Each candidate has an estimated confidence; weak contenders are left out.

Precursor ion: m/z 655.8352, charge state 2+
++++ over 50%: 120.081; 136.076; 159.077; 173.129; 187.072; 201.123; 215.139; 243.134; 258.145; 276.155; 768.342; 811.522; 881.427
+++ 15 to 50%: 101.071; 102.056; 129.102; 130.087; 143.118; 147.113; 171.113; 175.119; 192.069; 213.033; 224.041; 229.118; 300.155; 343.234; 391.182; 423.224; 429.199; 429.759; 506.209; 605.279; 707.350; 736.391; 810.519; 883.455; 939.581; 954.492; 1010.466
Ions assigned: 147.113 y1; 276.155 y2; 423.224 y3; 736.391 y6; 883.455 y7; 954.492 y8; 229.118 b2; 129.102 y1-H2O; 130.087 y1-NH3; 258.145 y2-H2O; 201.123 a2; 101.071 Q immonium; 102.056 E immonium; 120.081 F immonium
Sequence: VEQAFAEIFEK (firm, 99%)
Modified residues: none
Elemental formula: C61H91N13O19
Error: +0.3 ppm
Matched intensity: 37%
Cleavages seen: 7 of 10
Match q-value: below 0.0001
Source protein: Glycolate oxidase subunit GlcD (glcD, P94535)
Residues: 395-405
Taxon: Bacillus subtilis

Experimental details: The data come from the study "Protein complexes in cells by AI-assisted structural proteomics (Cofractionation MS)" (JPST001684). In terms of species, the sample is from Bacillus subtilis subsp. subtilis str. 168. Experimental condition: strain: 168. The digesting enzyme was trypsin. Instrument: Q Exactive.